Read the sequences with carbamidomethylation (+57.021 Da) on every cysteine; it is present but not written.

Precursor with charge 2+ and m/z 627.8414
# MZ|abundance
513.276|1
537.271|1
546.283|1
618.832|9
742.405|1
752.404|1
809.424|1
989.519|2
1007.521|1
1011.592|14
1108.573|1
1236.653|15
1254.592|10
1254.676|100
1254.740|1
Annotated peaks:
742.405 → y8
1011.592 → y10 +LR
513.276 → b4
752.404 → b7 +PAA
809.424 → b8 +G
1007.521 → b10 +PT
1108.573 → b11 +T
989.519 → b10-H2O
618.832 → parent-H2O++
1254.676 → parent
Best match: QDLRPAAGPTTK [near certain]
Modified residues: none
Elemental formula: C53H91N17O18
Precursor error: -3.6 ppm
Matched intensity: 82%
Taxon: Caulobacter vibrioides
Observed mass: 1253.668 Da

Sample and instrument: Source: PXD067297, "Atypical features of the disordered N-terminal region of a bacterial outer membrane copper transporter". Sample from Caulobacter vibrioides NA1000. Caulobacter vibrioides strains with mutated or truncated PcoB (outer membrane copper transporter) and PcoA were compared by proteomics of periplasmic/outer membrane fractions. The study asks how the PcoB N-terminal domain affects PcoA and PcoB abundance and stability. Periplasmic/OM extraction with Zwittergent, FASP digestion with trypsin or trypsin/Glu-C, nanoElute C18 column, timsTOF Pro PASEF, Mascot search. Conditions of this sample: strain: NA1000; medium: PYE. The digesting enzyme was trypsin. The measurements were made on timsTOF Pro.